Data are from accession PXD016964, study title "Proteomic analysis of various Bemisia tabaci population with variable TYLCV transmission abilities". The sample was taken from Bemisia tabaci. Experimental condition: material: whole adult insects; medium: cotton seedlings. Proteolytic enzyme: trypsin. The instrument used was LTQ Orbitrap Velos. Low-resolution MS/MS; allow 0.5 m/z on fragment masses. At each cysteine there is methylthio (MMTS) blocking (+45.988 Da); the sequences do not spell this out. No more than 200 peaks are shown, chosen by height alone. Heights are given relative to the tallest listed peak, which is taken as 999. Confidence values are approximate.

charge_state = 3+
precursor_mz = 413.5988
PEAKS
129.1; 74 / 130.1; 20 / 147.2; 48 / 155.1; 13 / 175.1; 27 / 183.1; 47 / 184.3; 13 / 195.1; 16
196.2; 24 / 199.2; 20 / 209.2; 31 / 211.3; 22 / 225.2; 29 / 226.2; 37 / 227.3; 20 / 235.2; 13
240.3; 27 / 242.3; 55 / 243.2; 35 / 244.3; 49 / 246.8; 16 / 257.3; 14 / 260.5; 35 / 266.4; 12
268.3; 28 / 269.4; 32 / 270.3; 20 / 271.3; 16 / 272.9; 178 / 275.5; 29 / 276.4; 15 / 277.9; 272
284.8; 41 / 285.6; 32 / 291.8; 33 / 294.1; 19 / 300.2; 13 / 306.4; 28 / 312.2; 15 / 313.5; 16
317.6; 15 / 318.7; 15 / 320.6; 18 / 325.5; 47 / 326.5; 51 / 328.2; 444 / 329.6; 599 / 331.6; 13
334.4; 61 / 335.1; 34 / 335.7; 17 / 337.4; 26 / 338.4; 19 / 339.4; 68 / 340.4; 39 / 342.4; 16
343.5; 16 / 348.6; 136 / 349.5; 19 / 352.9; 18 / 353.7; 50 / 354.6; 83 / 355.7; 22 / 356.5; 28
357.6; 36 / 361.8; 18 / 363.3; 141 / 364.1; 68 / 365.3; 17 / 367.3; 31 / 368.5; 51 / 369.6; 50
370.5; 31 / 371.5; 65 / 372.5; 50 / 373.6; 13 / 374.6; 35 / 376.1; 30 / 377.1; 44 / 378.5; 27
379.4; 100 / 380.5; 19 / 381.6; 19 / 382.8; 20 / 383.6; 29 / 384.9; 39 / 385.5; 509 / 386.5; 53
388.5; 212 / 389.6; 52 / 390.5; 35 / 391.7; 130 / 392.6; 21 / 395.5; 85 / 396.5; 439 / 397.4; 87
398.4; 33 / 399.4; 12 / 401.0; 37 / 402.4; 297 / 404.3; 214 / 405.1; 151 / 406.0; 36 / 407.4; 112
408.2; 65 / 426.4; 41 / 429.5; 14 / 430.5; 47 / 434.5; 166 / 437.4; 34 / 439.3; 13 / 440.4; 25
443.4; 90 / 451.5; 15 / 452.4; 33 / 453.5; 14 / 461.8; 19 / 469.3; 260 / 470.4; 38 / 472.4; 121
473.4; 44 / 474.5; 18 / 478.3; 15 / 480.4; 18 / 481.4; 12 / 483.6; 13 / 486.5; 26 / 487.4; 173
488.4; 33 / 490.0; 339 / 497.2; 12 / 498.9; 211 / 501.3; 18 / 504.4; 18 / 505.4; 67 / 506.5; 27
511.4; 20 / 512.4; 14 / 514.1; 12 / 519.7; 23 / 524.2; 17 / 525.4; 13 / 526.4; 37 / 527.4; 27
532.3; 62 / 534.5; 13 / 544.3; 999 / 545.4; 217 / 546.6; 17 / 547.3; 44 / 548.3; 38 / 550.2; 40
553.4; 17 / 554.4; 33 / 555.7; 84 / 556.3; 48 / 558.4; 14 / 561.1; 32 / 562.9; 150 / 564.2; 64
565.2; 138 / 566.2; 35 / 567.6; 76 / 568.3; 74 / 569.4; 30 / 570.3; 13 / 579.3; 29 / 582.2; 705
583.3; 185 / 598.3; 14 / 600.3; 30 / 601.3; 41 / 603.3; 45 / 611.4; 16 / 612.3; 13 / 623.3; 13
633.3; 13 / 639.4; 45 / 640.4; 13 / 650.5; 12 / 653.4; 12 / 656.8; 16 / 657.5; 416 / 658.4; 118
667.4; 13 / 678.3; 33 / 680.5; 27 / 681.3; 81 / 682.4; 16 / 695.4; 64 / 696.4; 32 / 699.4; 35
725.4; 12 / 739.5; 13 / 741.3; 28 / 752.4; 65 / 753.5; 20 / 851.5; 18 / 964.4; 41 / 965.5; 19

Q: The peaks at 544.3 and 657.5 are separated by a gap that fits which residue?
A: The separation is 113.2, consistent with leucine or isoleucine (L/I) at residue mass 113.1.

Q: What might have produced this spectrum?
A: KPKDLLRAIGK, probability 90%

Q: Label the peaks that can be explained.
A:
- y(1), 147.2
- b(2), 226.2
- y(5)^2, 272.9
- y(6)^2, 329.6
- b(6)^2, 348.6
- y(7)^2, 385.5
- y(8)^2, 443.4
- b(4), 469.3
- b(4) iso1, 470.4
- y(5), 544.3
- y(5) iso1, 545.4
- y(10)^2, 555.7
- b(5), 582.2
- b(5) iso1, 583.3
- y(6), 657.5
- y(6) iso1, 658.4
- b(6), 695.4
- b(6) iso1, 696.4

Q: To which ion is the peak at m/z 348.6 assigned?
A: The m/z 348.6 peak is b(6)^2, meaning the first 6 residues (KPKDLL), charge 2+.

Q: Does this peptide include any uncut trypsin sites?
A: Number missed: 2, directly after K3 and R7.

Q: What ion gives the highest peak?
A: For m/z 544.3, the assignment is y(5): the last 5 residues (RAIGK), charge 1+.

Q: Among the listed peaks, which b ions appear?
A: b2, b4, b5 and b6.